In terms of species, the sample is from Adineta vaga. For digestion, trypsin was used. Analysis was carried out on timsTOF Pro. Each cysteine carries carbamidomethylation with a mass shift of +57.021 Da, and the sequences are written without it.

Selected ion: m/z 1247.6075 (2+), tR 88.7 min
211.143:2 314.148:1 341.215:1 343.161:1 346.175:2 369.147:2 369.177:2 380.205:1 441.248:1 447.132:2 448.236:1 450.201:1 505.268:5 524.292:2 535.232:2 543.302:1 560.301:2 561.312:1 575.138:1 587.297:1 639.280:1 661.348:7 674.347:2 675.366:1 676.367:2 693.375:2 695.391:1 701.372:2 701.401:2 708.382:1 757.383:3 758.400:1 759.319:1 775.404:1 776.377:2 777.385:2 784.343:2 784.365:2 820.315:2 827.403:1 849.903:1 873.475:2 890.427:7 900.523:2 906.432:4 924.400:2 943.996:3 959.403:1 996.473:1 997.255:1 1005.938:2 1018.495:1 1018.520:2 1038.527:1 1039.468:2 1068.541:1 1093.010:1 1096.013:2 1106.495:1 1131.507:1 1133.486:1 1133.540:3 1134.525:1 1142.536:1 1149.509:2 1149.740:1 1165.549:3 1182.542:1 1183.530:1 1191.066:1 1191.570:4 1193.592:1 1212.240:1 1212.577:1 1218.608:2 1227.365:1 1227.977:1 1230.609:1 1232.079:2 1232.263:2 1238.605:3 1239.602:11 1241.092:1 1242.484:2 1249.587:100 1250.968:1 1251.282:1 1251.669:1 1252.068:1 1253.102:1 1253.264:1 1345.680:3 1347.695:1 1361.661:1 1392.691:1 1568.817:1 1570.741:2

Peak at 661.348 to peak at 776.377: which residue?
The residue mass of aspartate (D) is 115.027, which matches the gap of 115.029.

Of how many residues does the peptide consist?
23 amino acid residues.

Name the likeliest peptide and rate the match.
1) LPTFTNTDCVVLDLEDGVAESAK: secure, 99%

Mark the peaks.
211.14 = b2 | 441.25 = b4-H2O | 505.27 = y5 | 560.30 = b5 | 587.30 = y6-NH3 | 661.35 = y7 | 674.35 = b6 | 757.38 = b7-H2O | 775.40 = b7 | 776.38 = y8 | 890.43 = b8 | 1018.50 = y10 | 1131.51 = b10-H2O | 1133.54 = y11 | 1142.54 = y21 2+ | 1149.51 = b10 | 1182.54 = y22-NH3 2+ | 1191.07 = y22 2+ | 1238.61 = parent-H2O 2+ | 1345.68 = y13 | 1361.66 = b12

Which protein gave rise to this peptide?
HpcH/HpaI aldolase/citrate lyase domain-containing protein (EDS130_LOCUS4909, A0A813SUW5, Adineta ricciae), residues 36 to 58 (not unique: other genes encoding it, 1).

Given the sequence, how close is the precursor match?
We calculate m/z 1247.6045, so the error is +2.4 ppm.

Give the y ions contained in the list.
y5, y7, y8, y10, y11, y13, y21 and y22.